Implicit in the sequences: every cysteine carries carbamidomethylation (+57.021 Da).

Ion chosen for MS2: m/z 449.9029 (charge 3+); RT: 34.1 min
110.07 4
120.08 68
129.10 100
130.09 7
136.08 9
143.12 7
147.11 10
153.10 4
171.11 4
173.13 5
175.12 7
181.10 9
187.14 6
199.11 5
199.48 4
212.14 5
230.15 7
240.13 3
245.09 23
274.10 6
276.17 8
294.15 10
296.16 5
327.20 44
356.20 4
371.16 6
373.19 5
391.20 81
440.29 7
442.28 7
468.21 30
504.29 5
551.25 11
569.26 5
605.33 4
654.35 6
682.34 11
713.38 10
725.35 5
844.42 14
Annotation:
ion	m/z
y1 +K	147.11
y2 +M[Oxidation]	294.15
y3 +P	391.20
y4 +L	504.29
y5 +T	605.33
b2 +FK	276.17
b8	844.42
y1-H2O	129.10
y1-NH3	130.09
y2-CH4SO	230.15
y3-CH4SO	327.20
y3-H2O	373.19
y4-CH4SO	440.29
y7-CH4SO	713.38
b3-NH3	356.20
internal TGD	274.10
internal PPT	296.16
internal PTGD	371.16
internal PPTGD	468.21
internal PPTGDT	569.26
Imm-F	120.08
Best match: FKPPTGDTLPM[Oxidation]K - almost certain, 99%
PTMs: oxidation on M11
Chemical formula: C61H98N14O18S
Calculated mass: 1346.6904 Da
Explained intensity: 76%
Backbone bonds with an ion: 6 of 11
Protein match: Aconitate hydratase, mitochondrial (A0A3Q0KGR3)
Location: 518-529
Protein's organism: Schistosoma mansoni
Observed mass: 1346.687 Da
Stretches of unproven order: F1-K2, P3-D7

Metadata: The sample was obtained from Schistosoma mansoni. The sample was digested using trypsin. Tandem mass spectra were obtained on Q Exactive HF.